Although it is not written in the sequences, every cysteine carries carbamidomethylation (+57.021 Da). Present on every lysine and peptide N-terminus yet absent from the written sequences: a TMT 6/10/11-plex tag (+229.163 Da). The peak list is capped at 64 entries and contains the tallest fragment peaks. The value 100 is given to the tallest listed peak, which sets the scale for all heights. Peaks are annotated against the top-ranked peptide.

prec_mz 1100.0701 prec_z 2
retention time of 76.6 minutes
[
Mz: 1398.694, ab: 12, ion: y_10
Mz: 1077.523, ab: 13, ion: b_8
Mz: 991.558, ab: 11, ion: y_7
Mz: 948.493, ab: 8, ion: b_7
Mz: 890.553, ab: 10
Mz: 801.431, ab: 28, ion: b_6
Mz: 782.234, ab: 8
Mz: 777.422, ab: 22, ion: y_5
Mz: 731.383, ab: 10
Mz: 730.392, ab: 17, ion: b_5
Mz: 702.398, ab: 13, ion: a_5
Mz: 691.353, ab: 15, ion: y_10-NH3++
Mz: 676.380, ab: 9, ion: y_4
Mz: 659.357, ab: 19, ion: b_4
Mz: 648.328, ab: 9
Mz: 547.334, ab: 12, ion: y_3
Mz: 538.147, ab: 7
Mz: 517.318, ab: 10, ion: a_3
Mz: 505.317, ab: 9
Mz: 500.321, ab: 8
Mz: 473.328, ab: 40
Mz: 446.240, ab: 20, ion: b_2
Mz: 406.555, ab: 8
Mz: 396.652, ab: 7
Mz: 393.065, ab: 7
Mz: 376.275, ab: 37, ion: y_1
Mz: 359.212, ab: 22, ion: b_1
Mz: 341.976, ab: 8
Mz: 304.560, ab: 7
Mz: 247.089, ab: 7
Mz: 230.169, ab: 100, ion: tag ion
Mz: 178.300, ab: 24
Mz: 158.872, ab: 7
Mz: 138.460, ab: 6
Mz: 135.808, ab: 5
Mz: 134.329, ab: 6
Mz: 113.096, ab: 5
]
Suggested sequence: ESVNAAFEMTLTEGNK (0.99)
Mods: only the fixed ones | Formula: C89[13C]8H157N21[15N]2O32S | Theoretical neutral mass: 2198.1295 Da | Explained intensity: 65% | Bonds covered: 12 of 15 | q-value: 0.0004 | Neutral mass: 2198.126 Da

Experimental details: Species in the dataset: Homo sapiens and Mus musculus. Recorded for this sample: method: TMT isobaric labelling, high pH reversed-phase fractionation, nanoLC-MS/MS DDA; fraction: fraction 11. Digestion was done with trypsin. Precursor fragmentation: HCD.